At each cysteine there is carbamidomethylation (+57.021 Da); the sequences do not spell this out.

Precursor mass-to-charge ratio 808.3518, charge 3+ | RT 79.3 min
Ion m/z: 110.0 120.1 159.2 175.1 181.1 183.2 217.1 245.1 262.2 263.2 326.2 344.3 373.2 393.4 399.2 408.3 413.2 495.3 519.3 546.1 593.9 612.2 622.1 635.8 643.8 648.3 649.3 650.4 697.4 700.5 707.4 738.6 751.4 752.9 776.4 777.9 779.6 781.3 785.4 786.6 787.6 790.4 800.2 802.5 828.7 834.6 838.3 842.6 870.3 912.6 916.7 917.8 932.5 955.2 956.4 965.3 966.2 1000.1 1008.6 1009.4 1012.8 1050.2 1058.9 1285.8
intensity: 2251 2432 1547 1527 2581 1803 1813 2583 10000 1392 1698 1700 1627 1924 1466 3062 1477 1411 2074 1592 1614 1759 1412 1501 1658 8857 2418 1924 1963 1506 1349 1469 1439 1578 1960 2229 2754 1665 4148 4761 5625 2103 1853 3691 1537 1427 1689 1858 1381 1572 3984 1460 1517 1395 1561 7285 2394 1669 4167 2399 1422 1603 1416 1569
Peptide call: M[+15.9949]PYSPFQYSSTWFHPSSN[+0.9840]SR
Confidence: 98%
Chemical formula: C110H147N27O34S
Calculated monoisotopic mass: 2422.0324 Da
Precursor error: +0.5 ppm
Matched intensity: 45%
Cleavages seen: 10 of 19
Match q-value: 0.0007
From protein: Rhoptry metalloprotease toxolysin TLN1 (TLN1, S8G9G0)
Protein positions: 1233-1252
Species: Toxoplasma gondii
Observed mass: 2422.034 Da
Order not fixed by the main ion series: M1-P2, F6-Y8, S9-W12, P15-N18
Fragment ions: 175.1: y1 | 262.2: y2 | 648.3: y6 | 785.4: y7 | 393.4: y7^2+ | 932.5: y8 | 697.4: y12^2+ | 916.7: y15^2+ | 965.3: y16^2+ | 1008.6: y17^2+ | 245.1: b2 | 408.3: b3 | 495.3: b4 | 593.9: b10-H2O^2+ | 217.1: a2 | 802.5: prec-H2O^3+ | 110.0: imm(H) | 120.1: imm(F) | 159.2: imm(W) | 649.3: y6 M+1

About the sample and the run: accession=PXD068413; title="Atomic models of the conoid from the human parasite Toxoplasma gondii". This sample is of Toxoplasma gondii origin. Proteins were digested with trypsin. MS used: Orbitrap Eclipse. Fragment masses are of low resolution, good to about 0.5 m/z.